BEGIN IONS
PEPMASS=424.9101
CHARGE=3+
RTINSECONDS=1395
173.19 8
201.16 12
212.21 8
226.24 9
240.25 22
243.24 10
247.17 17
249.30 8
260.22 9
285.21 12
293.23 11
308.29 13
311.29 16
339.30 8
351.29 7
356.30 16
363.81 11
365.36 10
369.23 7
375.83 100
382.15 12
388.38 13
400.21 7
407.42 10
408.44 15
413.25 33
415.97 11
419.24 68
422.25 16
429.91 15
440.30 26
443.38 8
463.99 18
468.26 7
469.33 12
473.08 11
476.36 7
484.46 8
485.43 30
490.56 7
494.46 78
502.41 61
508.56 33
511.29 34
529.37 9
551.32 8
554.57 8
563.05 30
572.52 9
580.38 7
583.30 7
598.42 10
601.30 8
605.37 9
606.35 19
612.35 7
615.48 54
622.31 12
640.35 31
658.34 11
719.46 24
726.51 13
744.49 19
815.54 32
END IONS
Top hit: EKAEAELNKLK, probability 99%
Mods: none
Precursor mass error: -0.0 ppm
Share of listed intensity explained: 39%
Bonds covered: 9 of 10
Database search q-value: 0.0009
Precursor neutral mass: 1271.708 Da
Peaks accounted for:
260.22 → y2
308.29 → y5++
388.38 → y3
408.44 → y7++
419.24 → p-H2O+++
440.30 → b4-H2O
443.38 → b8++
473.08 → y8++
502.41 → y4
508.56 → y9++
511.29 → b5-H2O
529.37 → b5
572.52 → y10++
598.42 → y5-NH3
615.48 → y5
640.35 → b6-H2O
658.34 → b6
744.49 → y6
815.54 → y7

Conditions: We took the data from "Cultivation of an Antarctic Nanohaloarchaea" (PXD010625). The sample: run type: fraction series; organism: Candidatus Nanohaloarchaeum antarcticus with Halorubrum lacusprofundi (enrichment co-culture); material: cells (whole cell protein extract); extract: SDS-PAGE gel slice, in-gel trypsin digest; fraction: gel slice 95-175 kDa. Cleavage enzyme: trypsin. MS used: Orbitrap Fusion Lumos. Fragment m/z values are accurate only to about 0.5.